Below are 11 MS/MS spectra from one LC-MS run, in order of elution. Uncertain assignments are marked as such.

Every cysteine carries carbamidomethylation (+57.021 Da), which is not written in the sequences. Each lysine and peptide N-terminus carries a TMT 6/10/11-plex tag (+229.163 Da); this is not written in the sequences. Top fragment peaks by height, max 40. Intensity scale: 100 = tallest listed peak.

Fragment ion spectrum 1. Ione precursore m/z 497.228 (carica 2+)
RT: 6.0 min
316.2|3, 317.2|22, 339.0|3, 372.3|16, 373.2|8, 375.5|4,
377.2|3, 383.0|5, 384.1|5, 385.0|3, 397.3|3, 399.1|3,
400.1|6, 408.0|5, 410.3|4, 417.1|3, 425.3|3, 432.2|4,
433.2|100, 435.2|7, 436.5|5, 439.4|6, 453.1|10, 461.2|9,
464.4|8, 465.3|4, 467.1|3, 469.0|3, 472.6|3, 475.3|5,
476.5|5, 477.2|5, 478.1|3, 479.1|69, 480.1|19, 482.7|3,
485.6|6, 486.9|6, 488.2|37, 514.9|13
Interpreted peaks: no assignments
Putative IDs: unidentified

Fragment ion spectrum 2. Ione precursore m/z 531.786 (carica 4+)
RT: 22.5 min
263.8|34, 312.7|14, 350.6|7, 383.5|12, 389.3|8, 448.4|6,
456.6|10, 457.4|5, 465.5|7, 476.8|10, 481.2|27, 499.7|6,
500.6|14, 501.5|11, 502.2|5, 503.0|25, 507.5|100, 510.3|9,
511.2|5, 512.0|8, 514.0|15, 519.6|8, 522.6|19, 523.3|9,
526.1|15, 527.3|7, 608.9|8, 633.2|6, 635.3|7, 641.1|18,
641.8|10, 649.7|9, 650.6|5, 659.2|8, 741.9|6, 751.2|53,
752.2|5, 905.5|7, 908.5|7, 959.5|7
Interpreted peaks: no assignments
Putative IDs: none found

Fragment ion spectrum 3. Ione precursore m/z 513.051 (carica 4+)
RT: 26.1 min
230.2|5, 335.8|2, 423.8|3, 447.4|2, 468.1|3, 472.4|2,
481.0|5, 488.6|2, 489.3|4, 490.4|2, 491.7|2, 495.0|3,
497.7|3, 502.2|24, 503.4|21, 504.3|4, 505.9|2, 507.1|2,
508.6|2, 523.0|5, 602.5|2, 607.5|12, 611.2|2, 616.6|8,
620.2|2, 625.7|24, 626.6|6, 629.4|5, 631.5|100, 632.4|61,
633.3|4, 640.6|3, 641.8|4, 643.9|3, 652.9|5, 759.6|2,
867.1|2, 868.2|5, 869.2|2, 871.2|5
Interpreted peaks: y5++ 423.8, y7++ 523.0, b2 447.4, b7++ 602.5, b8++ 652.9, b11+++ 625.7, y3-NH3 629.4
Putative IDs:
  GCSNKPTTVNKR - 0.85
Modified residues: only the fixed ones
Source protein: Protein NEDD1 (NEDD1, Q8NHV4)
Residues: 313-324
Residues whose order the peaks leave open: G1-C2, S3-K5, P6-T7, V9-K11

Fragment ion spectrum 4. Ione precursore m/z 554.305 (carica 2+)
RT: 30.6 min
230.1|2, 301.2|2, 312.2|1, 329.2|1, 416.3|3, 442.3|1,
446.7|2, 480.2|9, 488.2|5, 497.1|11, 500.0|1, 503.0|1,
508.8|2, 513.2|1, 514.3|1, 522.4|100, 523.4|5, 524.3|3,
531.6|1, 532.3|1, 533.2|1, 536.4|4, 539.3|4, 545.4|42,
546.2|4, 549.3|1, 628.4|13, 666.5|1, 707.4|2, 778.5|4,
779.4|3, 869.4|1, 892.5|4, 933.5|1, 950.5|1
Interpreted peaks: y4 480.2, b4 628.4, precursor-H2O++ 545.4
Putative IDs:
  VLADGM[+15.9949]TR - 0.80

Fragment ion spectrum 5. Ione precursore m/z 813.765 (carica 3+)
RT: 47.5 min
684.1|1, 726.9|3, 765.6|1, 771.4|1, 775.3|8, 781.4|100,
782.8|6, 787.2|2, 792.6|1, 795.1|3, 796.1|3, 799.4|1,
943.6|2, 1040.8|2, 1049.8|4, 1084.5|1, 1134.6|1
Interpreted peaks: no assignments
Putative IDs: unidentified

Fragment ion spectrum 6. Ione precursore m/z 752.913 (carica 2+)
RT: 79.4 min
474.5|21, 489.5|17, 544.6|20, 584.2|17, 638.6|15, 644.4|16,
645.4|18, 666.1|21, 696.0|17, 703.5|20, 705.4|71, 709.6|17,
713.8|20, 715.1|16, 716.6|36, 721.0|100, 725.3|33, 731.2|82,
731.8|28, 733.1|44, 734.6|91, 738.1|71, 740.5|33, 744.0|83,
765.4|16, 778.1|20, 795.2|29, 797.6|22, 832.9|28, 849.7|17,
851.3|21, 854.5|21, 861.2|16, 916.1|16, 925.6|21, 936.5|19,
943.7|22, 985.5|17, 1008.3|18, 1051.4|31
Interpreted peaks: no assignments
Putative IDs: unidentified

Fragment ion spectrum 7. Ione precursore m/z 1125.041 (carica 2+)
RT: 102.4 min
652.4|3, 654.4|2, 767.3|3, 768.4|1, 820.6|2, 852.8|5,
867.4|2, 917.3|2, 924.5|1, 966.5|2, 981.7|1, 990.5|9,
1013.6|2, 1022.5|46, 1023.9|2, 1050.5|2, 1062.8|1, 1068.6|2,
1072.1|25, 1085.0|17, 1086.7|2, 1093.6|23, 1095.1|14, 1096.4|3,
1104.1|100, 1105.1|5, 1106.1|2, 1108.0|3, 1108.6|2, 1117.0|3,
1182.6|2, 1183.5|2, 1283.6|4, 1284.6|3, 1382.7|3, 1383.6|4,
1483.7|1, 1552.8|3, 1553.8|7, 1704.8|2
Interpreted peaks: no assignments
Putative IDs: unidentified

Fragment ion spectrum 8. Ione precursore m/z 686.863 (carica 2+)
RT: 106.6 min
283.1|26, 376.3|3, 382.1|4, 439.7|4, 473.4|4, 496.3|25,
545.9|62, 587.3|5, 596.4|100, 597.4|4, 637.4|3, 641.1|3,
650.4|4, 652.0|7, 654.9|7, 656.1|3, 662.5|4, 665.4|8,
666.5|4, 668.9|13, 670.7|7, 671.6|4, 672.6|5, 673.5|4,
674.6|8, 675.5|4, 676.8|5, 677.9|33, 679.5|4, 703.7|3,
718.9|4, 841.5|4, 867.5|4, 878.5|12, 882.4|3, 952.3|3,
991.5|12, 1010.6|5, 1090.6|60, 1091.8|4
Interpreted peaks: no assignments
Putative IDs: unknown

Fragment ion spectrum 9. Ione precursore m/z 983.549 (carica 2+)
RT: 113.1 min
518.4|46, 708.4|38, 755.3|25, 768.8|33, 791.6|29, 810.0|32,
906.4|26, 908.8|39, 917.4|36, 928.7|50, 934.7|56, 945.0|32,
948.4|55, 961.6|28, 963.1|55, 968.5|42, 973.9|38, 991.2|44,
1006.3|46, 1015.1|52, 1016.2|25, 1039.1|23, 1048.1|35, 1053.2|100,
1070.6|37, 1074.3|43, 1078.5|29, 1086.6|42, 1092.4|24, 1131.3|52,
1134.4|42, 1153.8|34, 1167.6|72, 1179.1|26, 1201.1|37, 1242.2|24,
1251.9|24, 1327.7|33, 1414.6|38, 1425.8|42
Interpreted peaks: no assignments
Putative IDs: none found

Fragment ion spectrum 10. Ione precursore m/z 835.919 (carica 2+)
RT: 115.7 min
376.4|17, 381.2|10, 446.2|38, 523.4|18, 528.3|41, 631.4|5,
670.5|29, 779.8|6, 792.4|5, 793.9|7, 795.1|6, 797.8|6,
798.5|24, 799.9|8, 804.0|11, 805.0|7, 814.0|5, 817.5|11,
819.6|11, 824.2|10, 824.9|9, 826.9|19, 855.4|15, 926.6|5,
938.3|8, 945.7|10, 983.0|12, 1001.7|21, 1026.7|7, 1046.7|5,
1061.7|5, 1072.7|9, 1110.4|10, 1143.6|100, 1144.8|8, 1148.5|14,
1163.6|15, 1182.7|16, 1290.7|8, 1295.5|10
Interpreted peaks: no assignments
Putative IDs: unidentified

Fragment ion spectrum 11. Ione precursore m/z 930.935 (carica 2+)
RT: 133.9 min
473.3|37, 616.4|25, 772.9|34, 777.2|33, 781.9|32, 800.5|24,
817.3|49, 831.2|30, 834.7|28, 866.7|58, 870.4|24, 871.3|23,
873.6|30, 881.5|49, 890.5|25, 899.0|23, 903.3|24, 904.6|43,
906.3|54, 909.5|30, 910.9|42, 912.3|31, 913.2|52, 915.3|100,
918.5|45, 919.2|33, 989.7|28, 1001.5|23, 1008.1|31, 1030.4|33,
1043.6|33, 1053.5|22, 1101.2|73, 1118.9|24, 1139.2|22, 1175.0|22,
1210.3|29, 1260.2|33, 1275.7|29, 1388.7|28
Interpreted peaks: no assignments
Putative IDs: unassigned

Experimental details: Sample organism: Homo sapiens. Sample conditions: fraction: 17. Proteins were cut into peptides with trypsin. Acquisition: CID on Orbitrap Fusion Lumos. Low-resolution MS/MS; allow 0.5 m/z on fragment masses.